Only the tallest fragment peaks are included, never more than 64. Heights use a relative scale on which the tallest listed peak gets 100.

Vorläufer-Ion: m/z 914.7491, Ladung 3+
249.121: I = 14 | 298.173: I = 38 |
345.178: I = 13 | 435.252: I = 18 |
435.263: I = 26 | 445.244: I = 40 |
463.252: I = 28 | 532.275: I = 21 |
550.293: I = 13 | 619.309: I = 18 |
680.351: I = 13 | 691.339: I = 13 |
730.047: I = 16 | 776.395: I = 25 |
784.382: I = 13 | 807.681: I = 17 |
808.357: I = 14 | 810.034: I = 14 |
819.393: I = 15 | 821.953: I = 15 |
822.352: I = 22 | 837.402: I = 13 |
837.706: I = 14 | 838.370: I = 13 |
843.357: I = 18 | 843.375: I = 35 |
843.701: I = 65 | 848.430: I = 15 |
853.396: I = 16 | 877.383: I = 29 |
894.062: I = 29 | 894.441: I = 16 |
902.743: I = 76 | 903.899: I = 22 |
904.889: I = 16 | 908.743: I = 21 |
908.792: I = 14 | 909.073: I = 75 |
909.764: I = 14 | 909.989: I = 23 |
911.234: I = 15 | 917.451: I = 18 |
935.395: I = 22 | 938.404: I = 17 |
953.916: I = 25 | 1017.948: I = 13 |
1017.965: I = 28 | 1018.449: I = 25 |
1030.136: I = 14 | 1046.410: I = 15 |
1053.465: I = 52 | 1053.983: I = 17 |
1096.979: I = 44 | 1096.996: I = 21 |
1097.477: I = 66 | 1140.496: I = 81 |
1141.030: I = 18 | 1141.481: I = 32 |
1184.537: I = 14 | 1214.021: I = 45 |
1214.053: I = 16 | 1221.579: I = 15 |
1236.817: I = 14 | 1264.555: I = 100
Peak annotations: 298.173: b3-18, 435.263: a4, 445.244: b4-18, 463.252: b4, 532.275: b5-18, 550.293: b5, 619.309: b6-18, 819.393: b8-18, 822.352: y14^2+, 837.402: b8, 843.375: y22^3+, 853.396: b15^2+, 903.899: y15^2+, 908.743: p-18^3+, 909.073: p-17^3+, 938.404: y8, 1017.948: y17^2+, 1018.449: y17^2+ iso1, 1053.465: y18^2+, 1096.979: y19^2+, 1097.477: y19^2+ iso1, 1140.496: y20^2+, 1214.021: y21^2+, 1264.555: y22^2+
Peptide candidates:
1) LTTFSSAEVYGDYRDVMAEDVMDK [probable]
Modifications: none
Calculated mass: 2741.2200 Da
Matched intensity: 51%
Cleavages seen: 11 of 23
From protein: GDP-L-fucose synthase (NEF87_004309, A0ABY6HWW9)
Protein positions: 106-129
Protein's organism: Candidatus Lokiarchaeum
Precursor neutral mass: 2741.225 Da

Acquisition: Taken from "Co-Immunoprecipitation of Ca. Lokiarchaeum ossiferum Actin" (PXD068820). Biological source: Candidatus Lokiarchaeum ossiferum. Sample details: material: formaldehyde-crosslinked cell lysate; treatment: IgG beads (control); extract: immunoprecipitation, on-bead digest. The digest was prepared with trypsin. The mass spectrometer used for acquisition was timsTOF HT.